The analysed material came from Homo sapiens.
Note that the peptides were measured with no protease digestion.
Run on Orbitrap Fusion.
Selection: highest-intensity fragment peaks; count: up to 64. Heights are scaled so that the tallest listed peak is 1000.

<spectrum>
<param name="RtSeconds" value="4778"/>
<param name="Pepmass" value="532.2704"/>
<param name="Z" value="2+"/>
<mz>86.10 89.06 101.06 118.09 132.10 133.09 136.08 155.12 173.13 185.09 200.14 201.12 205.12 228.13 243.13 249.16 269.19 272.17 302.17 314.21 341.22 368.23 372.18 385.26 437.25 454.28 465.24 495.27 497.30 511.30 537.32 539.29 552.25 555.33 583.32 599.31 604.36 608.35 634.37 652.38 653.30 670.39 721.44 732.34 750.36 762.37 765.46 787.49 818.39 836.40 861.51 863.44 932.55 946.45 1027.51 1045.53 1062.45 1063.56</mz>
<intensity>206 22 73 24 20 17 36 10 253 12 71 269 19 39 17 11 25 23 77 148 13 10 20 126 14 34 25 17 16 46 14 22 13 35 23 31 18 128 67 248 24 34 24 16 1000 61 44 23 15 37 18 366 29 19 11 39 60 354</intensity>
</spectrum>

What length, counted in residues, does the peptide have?
Number of residues: 9.

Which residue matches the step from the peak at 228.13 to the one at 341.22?
The two peaks differ by 113.09; this matches leucine or isoleucine (L/I), residue mass 113.08.

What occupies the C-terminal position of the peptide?
Valine (V).

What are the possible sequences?
NILEEYPSV
Chance of being right: 99%
Not ruled out: nothing close

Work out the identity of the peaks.
118.09: y_1, 205.12: y_2, 302.17: y_3, 465.24: y_4, 836.40: y_7, 228.13: b_2, 341.22: b_3, 599.31: b_5, 762.37: b_6, 946.45: b_8, 818.39: y_7-H2O, 200.14: a_2, 86.10: L/I immonium, 136.08: Y immonium

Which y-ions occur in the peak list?
y1, y2, y3, y4 and y7.